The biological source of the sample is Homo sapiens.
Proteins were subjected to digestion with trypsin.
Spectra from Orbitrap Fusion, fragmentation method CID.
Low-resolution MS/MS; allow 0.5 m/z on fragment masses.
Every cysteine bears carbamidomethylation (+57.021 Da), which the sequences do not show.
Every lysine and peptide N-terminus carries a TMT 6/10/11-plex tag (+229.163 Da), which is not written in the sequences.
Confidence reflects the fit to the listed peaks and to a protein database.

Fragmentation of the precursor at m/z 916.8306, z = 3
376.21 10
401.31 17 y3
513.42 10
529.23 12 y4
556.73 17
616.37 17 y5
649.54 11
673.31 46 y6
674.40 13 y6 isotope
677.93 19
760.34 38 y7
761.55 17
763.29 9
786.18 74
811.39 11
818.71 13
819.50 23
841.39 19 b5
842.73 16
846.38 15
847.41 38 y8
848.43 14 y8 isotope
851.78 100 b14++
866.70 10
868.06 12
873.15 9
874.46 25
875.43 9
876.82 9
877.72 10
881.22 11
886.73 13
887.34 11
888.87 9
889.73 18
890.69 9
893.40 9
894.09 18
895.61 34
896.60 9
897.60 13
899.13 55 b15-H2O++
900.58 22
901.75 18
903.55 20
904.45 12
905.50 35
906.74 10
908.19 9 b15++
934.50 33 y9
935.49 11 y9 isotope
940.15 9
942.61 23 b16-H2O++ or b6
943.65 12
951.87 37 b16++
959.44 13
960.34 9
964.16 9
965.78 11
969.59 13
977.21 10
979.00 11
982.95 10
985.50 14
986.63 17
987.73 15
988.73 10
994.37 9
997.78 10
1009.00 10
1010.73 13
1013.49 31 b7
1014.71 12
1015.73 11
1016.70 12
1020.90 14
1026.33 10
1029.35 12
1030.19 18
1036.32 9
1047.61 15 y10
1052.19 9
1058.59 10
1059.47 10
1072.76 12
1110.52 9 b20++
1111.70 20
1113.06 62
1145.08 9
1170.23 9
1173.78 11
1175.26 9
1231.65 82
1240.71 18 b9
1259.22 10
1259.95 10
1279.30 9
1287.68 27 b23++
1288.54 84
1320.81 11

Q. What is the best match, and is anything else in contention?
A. TYSFLTAVQGGSFILSSSGSQLIR (confident)

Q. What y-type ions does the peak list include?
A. y3, y4, y5, y6, y7, y8, y9 and y10.

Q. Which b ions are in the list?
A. b5, b7, b9, b14, b15, b16, b20 and b23.

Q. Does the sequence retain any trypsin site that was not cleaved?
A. Missed cleavages: none.

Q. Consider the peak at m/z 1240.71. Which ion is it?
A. What appears at m/z 1240.71 is b9, namely the first 9 residues (TYSFLTAVQ), charge 1+.